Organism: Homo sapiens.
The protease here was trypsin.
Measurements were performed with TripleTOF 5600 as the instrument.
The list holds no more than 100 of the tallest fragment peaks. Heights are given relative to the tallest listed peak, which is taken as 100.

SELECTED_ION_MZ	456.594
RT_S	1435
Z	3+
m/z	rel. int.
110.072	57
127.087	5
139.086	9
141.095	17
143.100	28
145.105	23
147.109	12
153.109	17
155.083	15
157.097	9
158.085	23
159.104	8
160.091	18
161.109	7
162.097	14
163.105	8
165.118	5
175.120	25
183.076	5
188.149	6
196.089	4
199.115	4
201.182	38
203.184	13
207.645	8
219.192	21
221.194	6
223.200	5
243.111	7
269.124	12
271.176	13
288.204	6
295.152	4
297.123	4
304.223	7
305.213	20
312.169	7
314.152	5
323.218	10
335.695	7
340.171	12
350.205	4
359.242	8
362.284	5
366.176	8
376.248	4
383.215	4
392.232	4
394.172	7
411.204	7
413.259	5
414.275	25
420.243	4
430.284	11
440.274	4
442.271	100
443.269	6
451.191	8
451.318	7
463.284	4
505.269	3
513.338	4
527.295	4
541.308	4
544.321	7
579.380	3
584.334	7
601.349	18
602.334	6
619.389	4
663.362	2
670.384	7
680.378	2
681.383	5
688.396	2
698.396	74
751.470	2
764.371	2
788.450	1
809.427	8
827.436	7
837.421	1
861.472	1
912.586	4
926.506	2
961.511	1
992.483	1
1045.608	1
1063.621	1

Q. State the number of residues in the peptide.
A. Number of residues: 10.

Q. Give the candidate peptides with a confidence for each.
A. (+304.21)-HVEPGNAAIR
Match probability: 99%

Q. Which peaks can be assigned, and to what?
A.
- immonium H, 110.072
- internal PG-CO, 127.087
- internal PG, 155.083
- y1, 175.120
- internal GNA, 243.111
- internal PGN, 269.124
- b2++, 271.176
- y2, 288.204
- intact tag, 305.213
- b3++, 335.695
- y3, 359.242
- y4-NH3, 413.259
- a1, 414.275
- y4, 430.284
- b1, 442.271
- b7++, 505.269
- a2, 513.338
- y5-NH3, 527.295
- y5, 544.321
- y6, 601.349
- b3, 670.384
- y7, 698.396
- y8-H2O, 809.427
- y8, 827.436
- y9, 926.506

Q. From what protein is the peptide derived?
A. Hydroxyacylglutathione hydrolase, mitochondrial (HAGH, Q16775), residues 233 to 242.

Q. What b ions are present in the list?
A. b1, b2, b3 and b7.